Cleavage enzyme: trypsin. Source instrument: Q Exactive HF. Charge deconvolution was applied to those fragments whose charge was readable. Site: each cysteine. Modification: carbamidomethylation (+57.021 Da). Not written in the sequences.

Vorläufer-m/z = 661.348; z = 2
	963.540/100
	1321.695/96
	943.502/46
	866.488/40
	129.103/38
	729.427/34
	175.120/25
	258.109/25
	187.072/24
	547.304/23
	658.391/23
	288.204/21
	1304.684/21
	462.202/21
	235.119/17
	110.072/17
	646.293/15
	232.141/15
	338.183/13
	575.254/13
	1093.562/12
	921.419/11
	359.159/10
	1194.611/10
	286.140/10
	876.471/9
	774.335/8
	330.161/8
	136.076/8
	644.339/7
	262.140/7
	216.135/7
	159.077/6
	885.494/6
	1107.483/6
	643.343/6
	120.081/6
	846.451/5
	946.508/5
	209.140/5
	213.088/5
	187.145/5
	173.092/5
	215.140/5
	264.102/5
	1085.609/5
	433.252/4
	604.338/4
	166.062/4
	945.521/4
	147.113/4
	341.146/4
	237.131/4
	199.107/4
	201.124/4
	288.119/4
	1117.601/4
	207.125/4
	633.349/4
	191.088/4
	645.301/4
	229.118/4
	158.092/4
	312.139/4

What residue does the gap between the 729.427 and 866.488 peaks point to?
The residue matching the gap of 137.061 is histidine (H), residue mass 137.059.

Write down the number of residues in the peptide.
Number of residues: 13.

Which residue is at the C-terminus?
Arginine, symbol R.

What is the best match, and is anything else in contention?
DAATPHAGAIELR (confidence 0.99)

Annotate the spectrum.
imm. H	110.072
y1-NH3	158.092
a2	159.077
internal AT	173.092
y1	175.120
b2	187.072
internal TP	199.107
internal PH-CO	207.125
internal PH	235.119
b3	258.109
y2	288.204
b4-H2O	341.146
b4	359.159
internal PHAGAI	547.304
b6-H2O	575.254
b7-H2O	646.293
y6	658.391
y7	729.427
y8	866.488
y9-H2O	945.521
y9-NH3	946.508
y9	963.540
prec	1321.695

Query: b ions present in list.
b2, b3 and b4.